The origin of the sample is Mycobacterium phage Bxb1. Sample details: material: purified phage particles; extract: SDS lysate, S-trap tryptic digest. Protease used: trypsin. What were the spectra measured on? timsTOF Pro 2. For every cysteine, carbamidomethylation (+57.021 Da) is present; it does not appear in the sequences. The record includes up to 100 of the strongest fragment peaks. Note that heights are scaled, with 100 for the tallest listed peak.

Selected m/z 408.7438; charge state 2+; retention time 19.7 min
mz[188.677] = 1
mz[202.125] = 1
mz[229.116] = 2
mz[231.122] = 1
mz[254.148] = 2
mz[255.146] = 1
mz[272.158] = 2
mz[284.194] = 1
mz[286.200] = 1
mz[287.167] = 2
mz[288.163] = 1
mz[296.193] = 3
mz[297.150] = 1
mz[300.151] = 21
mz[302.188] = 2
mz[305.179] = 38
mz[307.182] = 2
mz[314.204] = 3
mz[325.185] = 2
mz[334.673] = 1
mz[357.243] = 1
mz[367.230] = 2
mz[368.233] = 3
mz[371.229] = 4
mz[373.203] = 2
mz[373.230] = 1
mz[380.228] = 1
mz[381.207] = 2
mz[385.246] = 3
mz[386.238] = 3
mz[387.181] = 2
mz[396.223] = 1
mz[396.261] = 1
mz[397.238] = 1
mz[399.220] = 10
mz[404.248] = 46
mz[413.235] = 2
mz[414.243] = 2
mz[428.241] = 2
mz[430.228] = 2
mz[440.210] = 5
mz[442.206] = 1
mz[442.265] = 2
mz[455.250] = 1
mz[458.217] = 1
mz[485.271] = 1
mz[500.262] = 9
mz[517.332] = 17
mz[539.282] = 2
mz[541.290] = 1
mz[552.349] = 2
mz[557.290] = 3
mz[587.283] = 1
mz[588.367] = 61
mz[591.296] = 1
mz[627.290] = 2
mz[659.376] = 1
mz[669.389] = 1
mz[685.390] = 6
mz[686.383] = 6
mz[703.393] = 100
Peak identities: 305.179 (y3); 404.248 (y4); 517.332 (y5); 588.367 (y6); 703.393 (y7); 229.116 (b2); 300.151 (b3); 413.235 (b4); 287.167 (y3-H2O); 386.238 (y4-H2O); 685.390 (y7-H2O); 272.158 (a3); 284.194 (internal-AIV); 296.193 (internal-IVT-H2O); 314.204 (internal-IVT); 371.229 (internal-IVTG); 399.220 (internal-DAIV)
Putative peptide: IDAIVTGK (prob. 99%)
Modified residues: none; Molecular formula: C36H65N9O12; Matched intensity: 79%; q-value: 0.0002; Source protein: Minor tail protein (29, Q9B092); Protein positions: 432-439; Residues the ladder does not order: T6-K8